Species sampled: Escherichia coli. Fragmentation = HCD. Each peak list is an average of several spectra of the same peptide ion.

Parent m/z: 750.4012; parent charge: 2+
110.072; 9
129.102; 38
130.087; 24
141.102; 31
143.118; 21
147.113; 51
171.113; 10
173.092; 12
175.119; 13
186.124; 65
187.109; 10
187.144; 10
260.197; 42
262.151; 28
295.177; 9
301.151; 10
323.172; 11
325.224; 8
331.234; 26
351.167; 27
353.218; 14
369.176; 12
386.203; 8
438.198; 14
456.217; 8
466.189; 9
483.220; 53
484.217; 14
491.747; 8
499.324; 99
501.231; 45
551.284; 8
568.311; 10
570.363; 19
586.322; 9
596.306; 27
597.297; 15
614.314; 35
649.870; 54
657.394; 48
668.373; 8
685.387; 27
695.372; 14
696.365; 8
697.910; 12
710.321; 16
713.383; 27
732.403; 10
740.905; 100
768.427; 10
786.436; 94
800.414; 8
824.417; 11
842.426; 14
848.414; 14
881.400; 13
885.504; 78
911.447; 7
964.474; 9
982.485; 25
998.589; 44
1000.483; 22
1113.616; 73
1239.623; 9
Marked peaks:
147.113 → y1 +K
260.197 → y2 +L
331.234 → y3 +A
499.324 → y5 +PA
570.363 → y6 +A
657.394 → y7 +S
786.436 → y8 +E
885.504 → y9 +V
998.589 → y10 +L
1113.616 → y11 +D
129.102 → y1-H2O
130.087 → y1-NH3
768.427 → y8-H2O
369.176 → b3-H2O
173.092 → a2
353.218 → int. PAAL
Possible peptides:
#1 EAK(+58.01)DLVESAPAALK, 0.99
Formula: C65H110N16O24; Source protein: Large ribosomal subunit protein bL12 (rplL, P0A7K2); Stretches of unproven order: E1-K3, P10-A11